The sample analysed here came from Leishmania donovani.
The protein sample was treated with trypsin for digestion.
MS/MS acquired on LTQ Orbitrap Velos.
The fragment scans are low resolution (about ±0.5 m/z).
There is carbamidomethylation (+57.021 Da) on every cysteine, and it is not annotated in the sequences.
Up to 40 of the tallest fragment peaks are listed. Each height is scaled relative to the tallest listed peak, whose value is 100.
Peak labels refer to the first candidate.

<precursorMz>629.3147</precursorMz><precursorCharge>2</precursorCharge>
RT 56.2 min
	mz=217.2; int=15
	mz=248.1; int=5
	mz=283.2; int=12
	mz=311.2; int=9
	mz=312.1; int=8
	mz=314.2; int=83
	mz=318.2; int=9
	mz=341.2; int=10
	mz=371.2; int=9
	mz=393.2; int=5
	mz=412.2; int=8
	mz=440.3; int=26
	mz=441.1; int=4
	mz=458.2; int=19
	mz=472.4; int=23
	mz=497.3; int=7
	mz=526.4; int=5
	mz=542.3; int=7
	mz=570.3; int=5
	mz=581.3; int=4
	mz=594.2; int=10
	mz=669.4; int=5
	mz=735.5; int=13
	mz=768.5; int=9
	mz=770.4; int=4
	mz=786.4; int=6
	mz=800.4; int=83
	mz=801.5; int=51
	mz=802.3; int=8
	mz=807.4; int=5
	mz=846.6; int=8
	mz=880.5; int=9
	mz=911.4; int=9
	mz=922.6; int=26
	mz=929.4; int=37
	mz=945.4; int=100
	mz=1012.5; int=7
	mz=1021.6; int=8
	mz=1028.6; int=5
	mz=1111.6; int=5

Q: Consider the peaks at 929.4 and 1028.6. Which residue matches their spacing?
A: For a gap of 99.2, the match is valine (V), with residue mass 99.1.

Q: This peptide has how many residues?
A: Residues: 12.

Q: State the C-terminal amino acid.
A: Lysine, symbol K.

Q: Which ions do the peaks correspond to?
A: y4 = 472.4 | y7 +PCA = 800.4 | y8 +E = 929.4 | y9 +V = 1028.6 | y11^2 +GT = 594.2 | b5 = 458.2 | b8 +PCA = 786.4 | b10 +PE = 1012.5 | y5-NH3 = 526.4 | y8-H2O = 911.4 | b4-H2O = 311.2 | b5-H2O = 440.3 | b8-H2O = 768.5 | b5-H2O 13C = 441.1 | y7 13C = 801.5

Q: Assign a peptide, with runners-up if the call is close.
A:
- AGTVEPCAPEVK (99%)

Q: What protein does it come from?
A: Leucine Rich repeats (2 copies) family protein (CGC20_34900, A0A504XHY0), residues 729 to 740 (not unique: other genes encoding it, 1).

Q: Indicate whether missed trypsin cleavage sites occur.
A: None.